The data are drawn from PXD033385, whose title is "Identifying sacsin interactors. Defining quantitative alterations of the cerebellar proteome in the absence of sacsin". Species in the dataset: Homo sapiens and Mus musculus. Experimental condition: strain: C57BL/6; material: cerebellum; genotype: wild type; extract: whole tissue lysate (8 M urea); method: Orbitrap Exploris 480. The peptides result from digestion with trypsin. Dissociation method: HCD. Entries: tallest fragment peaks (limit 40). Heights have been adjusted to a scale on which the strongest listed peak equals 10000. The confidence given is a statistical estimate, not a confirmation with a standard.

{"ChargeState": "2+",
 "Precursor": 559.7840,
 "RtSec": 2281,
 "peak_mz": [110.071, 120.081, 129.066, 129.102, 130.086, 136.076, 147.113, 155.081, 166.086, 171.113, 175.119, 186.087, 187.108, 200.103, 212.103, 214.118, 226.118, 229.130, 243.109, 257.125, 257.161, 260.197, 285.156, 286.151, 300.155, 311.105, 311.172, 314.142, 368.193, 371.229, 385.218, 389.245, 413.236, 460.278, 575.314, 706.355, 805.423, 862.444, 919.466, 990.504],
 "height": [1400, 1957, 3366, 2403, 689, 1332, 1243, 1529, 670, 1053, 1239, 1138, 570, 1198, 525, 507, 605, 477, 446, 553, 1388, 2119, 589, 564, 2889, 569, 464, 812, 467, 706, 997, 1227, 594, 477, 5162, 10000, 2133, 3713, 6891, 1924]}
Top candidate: GAAGGVMGELTR
Match confidence: 0.99
Competing matches: none found
PTMs: none
Molecular formula: C45H79N15O16S
Theoretical neutral mass: 1117.5550 Da
Matched intensity: 65%
Neutral mass: 1117.553 Da
Assignments: y1 175.119, y5 575.314, y6 706.355, y7 805.423, y8 862.444, y9 919.466, y10 990.504, b2 129.066, b3 200.103, b4 257.125, b5 314.142, a4 229.130, a5 286.151, int AGG 186.087, int GGV 214.118, int AGGV 285.156, int GEL 300.155